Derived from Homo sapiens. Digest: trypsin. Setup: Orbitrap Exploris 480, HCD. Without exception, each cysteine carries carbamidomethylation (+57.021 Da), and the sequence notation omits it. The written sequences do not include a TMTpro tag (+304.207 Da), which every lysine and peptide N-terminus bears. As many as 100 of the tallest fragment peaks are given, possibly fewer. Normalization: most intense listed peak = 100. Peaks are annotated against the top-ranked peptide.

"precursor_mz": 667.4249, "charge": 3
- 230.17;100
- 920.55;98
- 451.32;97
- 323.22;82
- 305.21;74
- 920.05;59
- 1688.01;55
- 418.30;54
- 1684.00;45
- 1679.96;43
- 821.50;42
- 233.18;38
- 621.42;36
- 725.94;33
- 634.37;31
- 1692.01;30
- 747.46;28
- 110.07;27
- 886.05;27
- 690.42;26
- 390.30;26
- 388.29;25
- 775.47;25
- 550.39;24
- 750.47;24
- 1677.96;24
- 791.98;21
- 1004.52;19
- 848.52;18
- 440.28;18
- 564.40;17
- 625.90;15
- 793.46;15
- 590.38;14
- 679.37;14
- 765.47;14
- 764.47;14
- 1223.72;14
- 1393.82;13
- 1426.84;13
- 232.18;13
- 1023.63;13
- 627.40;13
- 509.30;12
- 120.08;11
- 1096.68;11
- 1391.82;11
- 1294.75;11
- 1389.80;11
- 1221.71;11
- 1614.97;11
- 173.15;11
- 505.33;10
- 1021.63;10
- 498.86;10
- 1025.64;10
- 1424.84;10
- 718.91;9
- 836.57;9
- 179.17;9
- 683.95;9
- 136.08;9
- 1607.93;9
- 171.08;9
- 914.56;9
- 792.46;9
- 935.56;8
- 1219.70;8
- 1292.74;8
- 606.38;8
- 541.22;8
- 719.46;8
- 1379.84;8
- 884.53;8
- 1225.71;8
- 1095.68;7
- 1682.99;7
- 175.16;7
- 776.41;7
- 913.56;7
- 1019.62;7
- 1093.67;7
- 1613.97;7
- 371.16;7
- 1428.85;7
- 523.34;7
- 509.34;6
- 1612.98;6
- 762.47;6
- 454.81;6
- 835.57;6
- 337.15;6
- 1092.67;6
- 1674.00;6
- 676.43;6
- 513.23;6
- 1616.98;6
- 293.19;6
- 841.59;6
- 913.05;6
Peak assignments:
m/z 451.32: y1
m/z 305.21: intact tag
m/z 418.30: b1
m/z 821.50: y5
m/z 621.42: y3
m/z 725.94: b8^2+
m/z 634.37: b3
m/z 747.46: b4
m/z 690.42: b7^2+
m/z 390.30: a1
m/z 775.47: b9^2+
m/z 550.39: y2
m/z 750.47: y4
m/z 791.98: y9^2+
m/z 625.90: b6^2+
m/z 590.38: b5^2+
m/z 627.40: y6^2+
m/z 505.33: b2
m/z 683.95: y7^2+
m/z 606.38: a3
m/z 719.46: a4
m/z 1379.84: b7
m/z 762.47: internal-SELK
Match: ISELKAEAVK (0.99)
Modifications: only the fixed ones | Molecular formula: C72[13C]21H161N15[15N]6O25 | Monoisotopic mass: 1999.2499 Da | Share of listed intensity explained: 33% | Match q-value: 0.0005 | From protein: Insulin-like growth factor-binding protein 5 (IGFBP5, P24593) | Residues: 144-153 | Measured neutral mass: 1999.253 Da